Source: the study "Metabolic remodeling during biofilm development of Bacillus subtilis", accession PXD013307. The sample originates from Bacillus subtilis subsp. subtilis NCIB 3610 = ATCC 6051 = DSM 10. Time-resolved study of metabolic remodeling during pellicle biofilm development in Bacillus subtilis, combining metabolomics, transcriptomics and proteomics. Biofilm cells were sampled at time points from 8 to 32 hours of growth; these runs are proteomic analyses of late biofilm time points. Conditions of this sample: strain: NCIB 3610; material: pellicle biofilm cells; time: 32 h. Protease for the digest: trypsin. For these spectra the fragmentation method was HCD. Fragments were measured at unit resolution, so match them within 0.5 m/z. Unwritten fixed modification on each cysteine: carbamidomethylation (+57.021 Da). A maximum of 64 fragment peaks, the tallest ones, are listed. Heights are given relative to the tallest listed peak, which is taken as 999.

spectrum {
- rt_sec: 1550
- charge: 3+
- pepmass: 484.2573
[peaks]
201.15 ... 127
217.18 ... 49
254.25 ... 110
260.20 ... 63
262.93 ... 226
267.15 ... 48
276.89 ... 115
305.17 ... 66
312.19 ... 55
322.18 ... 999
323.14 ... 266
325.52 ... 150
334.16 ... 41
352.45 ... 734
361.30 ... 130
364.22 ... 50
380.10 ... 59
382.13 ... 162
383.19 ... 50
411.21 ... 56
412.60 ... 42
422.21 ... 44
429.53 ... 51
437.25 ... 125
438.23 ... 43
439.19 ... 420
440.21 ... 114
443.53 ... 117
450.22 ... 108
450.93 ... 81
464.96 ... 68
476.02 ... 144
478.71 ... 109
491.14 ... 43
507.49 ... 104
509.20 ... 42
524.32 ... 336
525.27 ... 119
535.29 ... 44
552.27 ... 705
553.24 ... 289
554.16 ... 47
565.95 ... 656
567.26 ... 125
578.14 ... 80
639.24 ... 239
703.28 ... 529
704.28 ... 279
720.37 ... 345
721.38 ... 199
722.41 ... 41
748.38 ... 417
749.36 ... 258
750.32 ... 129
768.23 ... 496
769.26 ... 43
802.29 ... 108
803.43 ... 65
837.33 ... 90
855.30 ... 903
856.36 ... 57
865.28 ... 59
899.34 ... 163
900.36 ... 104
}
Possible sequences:
* RPQGIPVHEDFR: confident
Chemical formula: C64H99N21O18
Calculated monoisotopic mass: 1449.7477 Da
Mass error: +1.6 ppm
Explained intensity: 49%
Bonds covered: 9 of 11
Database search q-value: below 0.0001
Protein's organism: Bacillus subtilis
Residues the ladder does not order: R1-P2, F11-R12
Annotated peaks: 254.25 (b2), 276.89 (b5 2+), 305.17 (y2-NH3), 322.18 (y2), 325.52 (b6 2+), 364.22 (b3-H2O), 382.13 (b3), 383.19 (b3 iso1), 411.21 (a4), 422.21 (b4-NH3), 437.25 (y3), 438.23 (y3 iso1), 439.19 (b4), 440.21 (b4 iso1), 443.53 (b8 2+), 450.22 (y7 2+), 524.32 (a5), 552.27 (b5), 553.24 (b5 iso1), 703.28 (y5), 704.28 (y5 iso1), 748.38 (b7), 749.36 (b7 iso1), 802.29 (y6), 803.43 (y6 iso1), 899.34 (y7), 900.36 (y7 iso1)